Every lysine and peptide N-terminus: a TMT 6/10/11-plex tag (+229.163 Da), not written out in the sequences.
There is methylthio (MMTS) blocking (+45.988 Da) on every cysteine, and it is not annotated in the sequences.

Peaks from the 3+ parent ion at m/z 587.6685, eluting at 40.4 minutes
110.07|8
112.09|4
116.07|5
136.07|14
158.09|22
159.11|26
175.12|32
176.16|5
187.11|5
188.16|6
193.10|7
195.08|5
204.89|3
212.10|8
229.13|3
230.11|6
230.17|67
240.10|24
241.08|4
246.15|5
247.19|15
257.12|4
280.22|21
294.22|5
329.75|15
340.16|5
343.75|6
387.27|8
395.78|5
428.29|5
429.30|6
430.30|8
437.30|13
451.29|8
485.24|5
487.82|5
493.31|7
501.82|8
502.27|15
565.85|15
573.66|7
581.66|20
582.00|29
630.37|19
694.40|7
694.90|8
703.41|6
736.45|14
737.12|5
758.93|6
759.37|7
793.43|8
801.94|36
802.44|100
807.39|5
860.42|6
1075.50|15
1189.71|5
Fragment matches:
175.12	y1 +R
246.15	y2 +A
502.27	y4 +QQ
759.37	y6 +QE
860.42	y7 +T
1075.50	y9 +SQ
294.22	b1^2 +K
343.75	b2^2 +V
387.27	b3^2 +S
451.29	b4^2 +Q
501.82	b5^2 +T
565.85	b6^2 +Q
630.37	b7^2 +E
694.40	b8^2 +Q
158.09	y1-17
229.13	y2-17
485.24	y4-17
581.66	parent-18^3
582.00	parent-17^3
112.09	Imm-R-17
230.17	intact tag
694.90	b8^2 M+1
Proposed peptide: KVSQTQEQQAR
Assignment confidence: confident, 99%
Modified residues: only the fixed ones | Precursor error: -6.2 ppm | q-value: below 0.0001 | Protein match: Bone marrow stromal antigen 2 (Bst2, Q811A2) | Position in protein: 110-120

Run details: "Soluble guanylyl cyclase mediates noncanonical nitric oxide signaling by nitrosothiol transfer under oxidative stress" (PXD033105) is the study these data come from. The study's record names Mus musculus and Rattus norvegicus. The proteins had been digested by trypsin. The instrument was Q Exactive HF.